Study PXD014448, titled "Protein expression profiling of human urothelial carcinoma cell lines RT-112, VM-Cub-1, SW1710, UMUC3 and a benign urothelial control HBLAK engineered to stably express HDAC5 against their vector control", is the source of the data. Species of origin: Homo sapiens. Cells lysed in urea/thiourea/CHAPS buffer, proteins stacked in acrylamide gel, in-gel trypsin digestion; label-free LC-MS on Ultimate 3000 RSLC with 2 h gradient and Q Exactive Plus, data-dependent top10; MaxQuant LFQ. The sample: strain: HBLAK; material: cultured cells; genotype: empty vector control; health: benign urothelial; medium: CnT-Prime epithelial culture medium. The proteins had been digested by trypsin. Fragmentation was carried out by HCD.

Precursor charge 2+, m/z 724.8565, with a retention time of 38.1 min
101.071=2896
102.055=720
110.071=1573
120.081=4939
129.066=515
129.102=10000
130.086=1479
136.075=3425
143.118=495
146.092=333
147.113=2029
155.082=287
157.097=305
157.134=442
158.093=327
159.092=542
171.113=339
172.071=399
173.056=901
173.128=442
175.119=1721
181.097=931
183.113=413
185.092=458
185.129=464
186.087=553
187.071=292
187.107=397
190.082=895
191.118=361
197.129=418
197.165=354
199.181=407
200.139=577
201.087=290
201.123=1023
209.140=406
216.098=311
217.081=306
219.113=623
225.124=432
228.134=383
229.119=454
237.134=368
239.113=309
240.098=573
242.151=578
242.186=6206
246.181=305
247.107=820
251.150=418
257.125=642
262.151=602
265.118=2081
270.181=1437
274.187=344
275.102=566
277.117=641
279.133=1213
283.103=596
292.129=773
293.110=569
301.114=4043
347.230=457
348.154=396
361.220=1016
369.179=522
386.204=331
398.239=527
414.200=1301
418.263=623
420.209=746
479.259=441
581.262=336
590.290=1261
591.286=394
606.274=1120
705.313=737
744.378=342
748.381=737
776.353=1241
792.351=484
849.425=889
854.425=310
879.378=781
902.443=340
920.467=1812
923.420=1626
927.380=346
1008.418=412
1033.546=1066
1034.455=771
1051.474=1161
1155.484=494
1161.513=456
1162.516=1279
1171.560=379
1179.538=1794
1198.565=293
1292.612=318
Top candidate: (cam)-VLQQFADNDVSR
How sure: moderate
Close rivals: -
Precursor neutral mass: 1447.698 Da
Explained peaks:
  101.071 Q immonium
  120.081 F immonium
  129.102 a1
  157.097 b1
  158.093 y1-NH3
  175.119 y1
  242.186 a2
  262.151 y2
  270.181 b2
  301.114 internal ADN
  361.220 y3
  398.239 b3
  581.262 y10-H2O(2+)
  590.290 y5
  705.313 y6
  776.353 y7
  923.420 y8
  1034.455 y9-NH3
  1051.474 y9
  1162.516 y10-NH3
  1179.538 y10
  1292.612 y11